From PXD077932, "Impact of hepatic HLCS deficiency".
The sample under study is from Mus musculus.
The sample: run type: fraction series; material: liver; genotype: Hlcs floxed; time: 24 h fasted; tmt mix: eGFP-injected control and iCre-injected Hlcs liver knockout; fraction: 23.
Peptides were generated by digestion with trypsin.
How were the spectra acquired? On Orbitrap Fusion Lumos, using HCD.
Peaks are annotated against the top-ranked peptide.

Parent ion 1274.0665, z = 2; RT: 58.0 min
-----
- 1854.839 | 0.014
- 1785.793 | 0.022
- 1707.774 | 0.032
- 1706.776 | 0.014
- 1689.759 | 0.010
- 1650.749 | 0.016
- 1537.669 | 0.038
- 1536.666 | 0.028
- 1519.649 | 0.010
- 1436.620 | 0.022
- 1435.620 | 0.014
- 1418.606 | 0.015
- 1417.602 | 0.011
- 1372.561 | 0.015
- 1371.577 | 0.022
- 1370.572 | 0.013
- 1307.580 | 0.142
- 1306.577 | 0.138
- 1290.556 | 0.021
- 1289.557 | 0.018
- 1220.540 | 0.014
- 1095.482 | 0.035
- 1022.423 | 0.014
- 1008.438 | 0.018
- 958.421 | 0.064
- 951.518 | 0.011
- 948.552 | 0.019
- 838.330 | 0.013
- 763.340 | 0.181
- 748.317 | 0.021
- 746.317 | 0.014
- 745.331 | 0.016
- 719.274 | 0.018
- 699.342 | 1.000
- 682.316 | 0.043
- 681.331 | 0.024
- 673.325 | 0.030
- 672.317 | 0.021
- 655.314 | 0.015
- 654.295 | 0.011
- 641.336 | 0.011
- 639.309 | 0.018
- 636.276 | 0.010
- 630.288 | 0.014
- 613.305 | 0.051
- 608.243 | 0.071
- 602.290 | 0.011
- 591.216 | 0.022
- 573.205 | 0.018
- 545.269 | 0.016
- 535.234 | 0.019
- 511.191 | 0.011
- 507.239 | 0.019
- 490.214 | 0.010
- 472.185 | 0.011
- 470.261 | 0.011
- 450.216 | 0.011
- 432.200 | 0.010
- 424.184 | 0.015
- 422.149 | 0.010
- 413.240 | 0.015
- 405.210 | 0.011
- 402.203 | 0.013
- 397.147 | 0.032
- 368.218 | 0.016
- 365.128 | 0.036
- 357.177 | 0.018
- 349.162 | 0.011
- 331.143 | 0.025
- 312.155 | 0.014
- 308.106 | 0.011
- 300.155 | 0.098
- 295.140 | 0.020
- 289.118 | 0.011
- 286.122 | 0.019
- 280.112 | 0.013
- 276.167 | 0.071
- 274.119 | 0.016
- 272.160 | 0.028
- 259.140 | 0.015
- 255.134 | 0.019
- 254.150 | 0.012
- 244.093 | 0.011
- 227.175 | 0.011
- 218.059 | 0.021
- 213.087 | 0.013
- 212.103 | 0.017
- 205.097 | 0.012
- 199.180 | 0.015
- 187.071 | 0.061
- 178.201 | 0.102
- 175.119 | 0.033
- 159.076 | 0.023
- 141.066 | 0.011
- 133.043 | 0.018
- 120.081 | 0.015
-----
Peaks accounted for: 175.119: y1, 276.167: y2, 405.210: y3, 763.340: y7, 1022.423: y10, 1370.572: y13, 187.071: b2, 300.155: b3, 413.240: b4, 470.261: b5, 630.288: b6, 259.140: y2-NH3, 545.269: y5-CH4SO, 602.290: y6-CH4SO, 699.342: y7-CH4SO, 745.331: y7-H2O, 746.317: y7-NH3, 958.421: y10-CH4SO, 1095.482: y11-CH4SO, 1306.577: y13-CH4SO, 1435.620: y14-CH4SO, 1536.666: y15-CH4SO, 1706.776: y17-CH4SO, 159.076: a2, 272.160: a3, 120.081: imm F, 133.043: imm C(cam), 1307.580: y13-CH4SO iso1, 1436.620: y14-CH4SO iso1, 1537.669: y15-CH4SO iso1
Ranked matches: {"GELLGC(cam)FGLTEPNHGSDPGGM(ox)ETR": 0.55, "GELLGC(cam)FGLTEPNHGSDP(ox)GGMETR": 0.35}
From protein: Glutaryl-CoA dehydrogenase, mitochondrial (Gcdh, Q60759) | Residues: 171-194 | Precursor neutral mass: 2546.118 Da